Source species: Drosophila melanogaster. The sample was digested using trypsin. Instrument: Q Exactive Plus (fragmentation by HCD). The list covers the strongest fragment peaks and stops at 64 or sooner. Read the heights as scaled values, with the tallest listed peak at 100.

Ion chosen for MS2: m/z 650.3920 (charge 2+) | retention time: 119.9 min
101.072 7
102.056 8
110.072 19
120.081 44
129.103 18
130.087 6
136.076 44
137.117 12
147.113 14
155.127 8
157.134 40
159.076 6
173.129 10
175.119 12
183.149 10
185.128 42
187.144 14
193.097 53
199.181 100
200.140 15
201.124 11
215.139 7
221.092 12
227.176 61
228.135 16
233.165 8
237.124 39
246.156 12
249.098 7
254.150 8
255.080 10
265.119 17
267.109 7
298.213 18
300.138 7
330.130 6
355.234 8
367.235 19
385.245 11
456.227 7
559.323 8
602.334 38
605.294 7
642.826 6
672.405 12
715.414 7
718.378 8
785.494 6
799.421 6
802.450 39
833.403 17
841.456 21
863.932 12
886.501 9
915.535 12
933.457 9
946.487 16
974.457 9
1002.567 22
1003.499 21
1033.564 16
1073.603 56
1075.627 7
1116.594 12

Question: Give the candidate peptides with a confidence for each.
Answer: LIASISLPQMVK
Confidence: very strong
Runners-up: none

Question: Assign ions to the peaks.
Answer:
  147.113 y1
  602.334 y5
  715.414 y6
  802.450 y7
  915.535 y8
  1002.567 y9
  1073.603 y10
  227.176 b2
  298.213 b3
  385.245 b4
  129.103 y1-H2O
  130.087 y1-NH3
  367.235 b4-H2O
  199.181 a2
  456.227 internal PQMV
  101.072 Imm-Q

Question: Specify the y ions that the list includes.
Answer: y1, y5, y6, y7, y8, y9 and y10.